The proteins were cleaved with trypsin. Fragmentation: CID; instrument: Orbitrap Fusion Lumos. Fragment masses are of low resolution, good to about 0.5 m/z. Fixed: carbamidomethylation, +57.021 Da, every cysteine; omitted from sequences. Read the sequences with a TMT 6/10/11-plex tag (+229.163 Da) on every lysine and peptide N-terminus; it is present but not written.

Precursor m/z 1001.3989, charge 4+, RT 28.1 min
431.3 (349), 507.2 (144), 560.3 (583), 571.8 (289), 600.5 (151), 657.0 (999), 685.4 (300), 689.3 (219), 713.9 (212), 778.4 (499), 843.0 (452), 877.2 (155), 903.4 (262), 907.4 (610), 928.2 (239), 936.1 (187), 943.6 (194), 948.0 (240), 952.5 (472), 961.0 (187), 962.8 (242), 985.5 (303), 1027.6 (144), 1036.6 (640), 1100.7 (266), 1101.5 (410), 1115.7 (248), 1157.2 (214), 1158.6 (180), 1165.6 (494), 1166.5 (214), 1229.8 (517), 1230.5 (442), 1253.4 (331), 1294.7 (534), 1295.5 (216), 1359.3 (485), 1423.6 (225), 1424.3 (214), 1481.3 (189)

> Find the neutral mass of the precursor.
With 1.00728 as the proton mass, (m/z − 1.00728) × 4 = 4001.566 Da.

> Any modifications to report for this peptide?
Yes, specifically phosphorylation on S26.

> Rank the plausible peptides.
* TPQRGDEEGLGGEEEEEEEEEEEDDS(ph)AEEGGAAR, probability 0.99

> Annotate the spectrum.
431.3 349 y5
507.2 144 b7²⁺
560.3 583 y6
571.8 289 b8²⁺
600.5 151 b9²⁺
657.0 999 b10²⁺
685.4 300 b11²⁺
689.3 219 y7
713.9 212 b12²⁺
778.4 499 b13²⁺
843.0 452 b14²⁺
877.2 155 ?
903.4 262 ?
907.4 610 b15²⁺
928.2 239 ?
936.1 187 ?
943.6 194 ?
948.0 240 ?
952.5 472 ?
961.0 187 ?
962.8 242 ?
985.5 303 ?
1027.6 144 b17-H2O²⁺
1036.6 640 b17²⁺
1100.7 266 ?
1101.5 410 b18²⁺
1115.7 248 ?
1157.2 214 y11 or b19-NH3²⁺
1158.6 180 ?
1165.6 494 b19²⁺
1166.5 214 ?
1229.8 517 b20²⁺
1230.5 442 ?
1253.4 331 ?
1294.7 534 b21²⁺
1295.5 216 ?
1359.3 485 b22²⁺
1423.6 225 b23²⁺
1424.3 214 ?
1481.3 189 b24²⁺

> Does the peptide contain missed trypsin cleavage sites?
The missed-cleavage count is 1, with no cut after R4.

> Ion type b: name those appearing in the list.
b7, b8, b9, b10, b11, b12, b13, b14, b15, b17, b18, b19, b20, b21, b22, b23 and b24.

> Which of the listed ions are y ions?
y5, y6 and y7.